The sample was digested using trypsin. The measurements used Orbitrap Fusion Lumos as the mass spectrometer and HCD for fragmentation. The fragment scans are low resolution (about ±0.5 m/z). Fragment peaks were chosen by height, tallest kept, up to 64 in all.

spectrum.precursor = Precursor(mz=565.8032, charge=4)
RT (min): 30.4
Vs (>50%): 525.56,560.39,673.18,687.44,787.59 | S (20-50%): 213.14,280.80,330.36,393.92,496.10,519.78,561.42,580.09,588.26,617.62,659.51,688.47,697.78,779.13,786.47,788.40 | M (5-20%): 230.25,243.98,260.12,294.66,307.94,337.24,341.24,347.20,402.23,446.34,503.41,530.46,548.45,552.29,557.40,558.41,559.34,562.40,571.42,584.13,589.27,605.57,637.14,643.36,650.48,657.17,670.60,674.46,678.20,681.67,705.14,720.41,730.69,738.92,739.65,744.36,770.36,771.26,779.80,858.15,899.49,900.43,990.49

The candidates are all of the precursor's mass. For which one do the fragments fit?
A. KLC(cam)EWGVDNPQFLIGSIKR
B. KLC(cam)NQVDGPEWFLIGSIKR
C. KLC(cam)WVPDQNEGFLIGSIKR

Answer: C
Per candidate, the matched b and y ions number 12 for A, 10 for B and 21 for C.

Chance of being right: 99%
Identified fragments:
503.41	y4
280.80	y5^2
673.18	y6
786.47	y7
393.92	y7^2
990.49	y9
496.10	y9^2
617.62	y11^2
681.67	y12^2
738.92	y13^2
787.59	y14^2
525.56	y14^3
402.23	b3
588.26	b4
294.66	b4^2
687.44	b5
899.49	b7
571.42	b9^2
560.39	y5 or y10^2
589.27	b4+i
688.47	b5+i